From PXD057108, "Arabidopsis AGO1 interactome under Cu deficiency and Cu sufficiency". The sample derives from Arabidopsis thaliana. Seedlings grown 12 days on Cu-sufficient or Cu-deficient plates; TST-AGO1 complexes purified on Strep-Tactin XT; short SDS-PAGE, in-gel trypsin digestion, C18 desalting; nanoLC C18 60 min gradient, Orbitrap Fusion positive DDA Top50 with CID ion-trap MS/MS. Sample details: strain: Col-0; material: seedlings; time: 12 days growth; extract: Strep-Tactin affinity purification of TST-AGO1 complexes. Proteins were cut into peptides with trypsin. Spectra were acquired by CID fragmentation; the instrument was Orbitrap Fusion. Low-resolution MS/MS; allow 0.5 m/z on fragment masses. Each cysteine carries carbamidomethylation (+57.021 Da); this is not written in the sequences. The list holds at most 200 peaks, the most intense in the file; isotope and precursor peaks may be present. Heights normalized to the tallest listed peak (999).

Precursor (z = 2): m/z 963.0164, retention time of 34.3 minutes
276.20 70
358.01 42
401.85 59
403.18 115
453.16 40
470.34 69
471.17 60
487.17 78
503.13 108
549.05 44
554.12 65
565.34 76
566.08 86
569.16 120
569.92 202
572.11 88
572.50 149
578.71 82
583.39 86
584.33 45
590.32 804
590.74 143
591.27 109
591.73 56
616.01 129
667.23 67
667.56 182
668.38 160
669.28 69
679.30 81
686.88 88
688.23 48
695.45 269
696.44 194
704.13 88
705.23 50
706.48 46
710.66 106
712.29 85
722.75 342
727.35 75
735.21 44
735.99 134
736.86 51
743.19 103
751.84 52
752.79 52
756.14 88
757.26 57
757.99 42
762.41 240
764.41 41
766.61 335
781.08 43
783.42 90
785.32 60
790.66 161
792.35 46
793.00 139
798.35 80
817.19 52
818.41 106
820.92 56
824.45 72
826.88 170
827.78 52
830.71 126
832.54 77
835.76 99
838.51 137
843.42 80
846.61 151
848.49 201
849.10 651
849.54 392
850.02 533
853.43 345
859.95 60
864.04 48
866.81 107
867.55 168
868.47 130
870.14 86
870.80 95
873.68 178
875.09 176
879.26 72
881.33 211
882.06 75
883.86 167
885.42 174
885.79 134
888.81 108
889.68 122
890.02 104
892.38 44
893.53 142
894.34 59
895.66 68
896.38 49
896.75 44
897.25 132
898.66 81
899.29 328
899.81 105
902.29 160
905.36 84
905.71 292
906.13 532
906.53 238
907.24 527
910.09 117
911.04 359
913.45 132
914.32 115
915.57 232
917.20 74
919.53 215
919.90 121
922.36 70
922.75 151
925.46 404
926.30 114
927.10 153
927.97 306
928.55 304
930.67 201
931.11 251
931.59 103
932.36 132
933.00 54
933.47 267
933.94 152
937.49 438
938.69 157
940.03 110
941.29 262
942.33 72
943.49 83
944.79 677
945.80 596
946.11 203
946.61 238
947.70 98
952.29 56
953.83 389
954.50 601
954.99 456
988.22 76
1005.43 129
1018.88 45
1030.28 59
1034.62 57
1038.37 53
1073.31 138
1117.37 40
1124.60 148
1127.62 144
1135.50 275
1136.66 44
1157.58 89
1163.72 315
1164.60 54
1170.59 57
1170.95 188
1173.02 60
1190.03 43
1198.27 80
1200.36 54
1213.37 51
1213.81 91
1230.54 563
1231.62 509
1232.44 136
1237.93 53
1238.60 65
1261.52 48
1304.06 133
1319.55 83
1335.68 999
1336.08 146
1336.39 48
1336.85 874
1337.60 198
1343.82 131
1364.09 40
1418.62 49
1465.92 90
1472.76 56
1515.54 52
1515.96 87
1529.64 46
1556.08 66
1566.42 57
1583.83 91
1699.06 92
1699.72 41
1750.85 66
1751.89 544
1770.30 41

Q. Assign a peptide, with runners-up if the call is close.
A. ARIQLIPQNEGDASKER
Probability correct: 95%
Other contenders: n/a

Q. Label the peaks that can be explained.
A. 590.32 y(5); 762.41 y(7) +GD; 1005.43 y(9) +NE; 1230.54 y(11) +PQ; 616.01 y(11)^2; 1343.82 y(12) +I; 793.00 y(14)^2 +QL; 849.54 y(15)^2 +I; 927.97 y(16)^2 +R; 695.45 b(6); 792.35 b(7) +P; 1034.62 b(9) +QN; 1163.72 b(10) +E; 1335.68 b(12) +GD; 1750.85 b(16); 688.23 y(6)-NH3; 565.34 b(5)-NH3; 764.41 a(7); 953.83 prec-H2O^2; 954.99 prec-NH3^2; 1164.60 b(10) isotope; 1231.62 y(11) isotope

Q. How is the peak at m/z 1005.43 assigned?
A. Ion y(9) is the peak at m/z 1005.43: the last 9 residues (NEGDASKER), charge 1+.

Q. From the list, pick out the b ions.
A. b6, b7, b9, b10, b12 and b16.

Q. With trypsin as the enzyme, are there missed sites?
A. The enzyme failed to cut after R2 and K15, giving a count of 2.

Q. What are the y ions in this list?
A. y5, y7, y9, y11, y12, y14, y15 and y16.